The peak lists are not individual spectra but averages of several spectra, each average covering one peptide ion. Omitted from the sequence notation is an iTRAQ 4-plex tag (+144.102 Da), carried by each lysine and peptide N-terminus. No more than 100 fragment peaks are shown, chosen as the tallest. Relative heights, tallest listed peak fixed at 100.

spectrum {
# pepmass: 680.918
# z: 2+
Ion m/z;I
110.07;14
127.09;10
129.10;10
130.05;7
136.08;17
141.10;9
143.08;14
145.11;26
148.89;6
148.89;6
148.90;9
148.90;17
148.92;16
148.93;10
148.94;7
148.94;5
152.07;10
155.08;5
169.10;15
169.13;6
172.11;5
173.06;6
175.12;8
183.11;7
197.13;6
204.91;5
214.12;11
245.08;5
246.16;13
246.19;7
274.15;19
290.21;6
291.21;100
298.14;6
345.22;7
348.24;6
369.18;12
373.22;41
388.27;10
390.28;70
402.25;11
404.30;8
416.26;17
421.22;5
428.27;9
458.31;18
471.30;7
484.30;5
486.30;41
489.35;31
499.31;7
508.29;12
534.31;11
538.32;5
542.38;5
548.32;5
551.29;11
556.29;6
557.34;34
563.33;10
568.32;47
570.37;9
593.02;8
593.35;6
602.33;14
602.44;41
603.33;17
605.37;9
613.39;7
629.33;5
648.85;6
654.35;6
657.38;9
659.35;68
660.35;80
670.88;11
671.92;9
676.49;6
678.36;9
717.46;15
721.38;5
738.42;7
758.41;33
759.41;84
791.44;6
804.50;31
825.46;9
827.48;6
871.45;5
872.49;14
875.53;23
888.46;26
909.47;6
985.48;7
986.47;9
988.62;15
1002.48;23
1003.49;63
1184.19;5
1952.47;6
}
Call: EVLASDLVVK
Chance of being right: 99%
Explained intensity: 34% | Bonds covered: 9 of 9 | Residues the ladder does not order: none
Peak assignments: 145.11 intact tag, 246.16 a1, 274.15 b1, 291.21 y1, 345.22 a2, 373.22 b2, 390.28 y2, 458.31 a3, 486.30 b3, 489.35 y3, 557.34 b4, 602.44 y4, 671.92 precursor-H2O^2, 717.46 y5, 804.50 y6, 872.49 b7, 875.53 y7, 988.62 y8

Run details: Source species: Plasmodium falciparum. Fragmentation | HCD.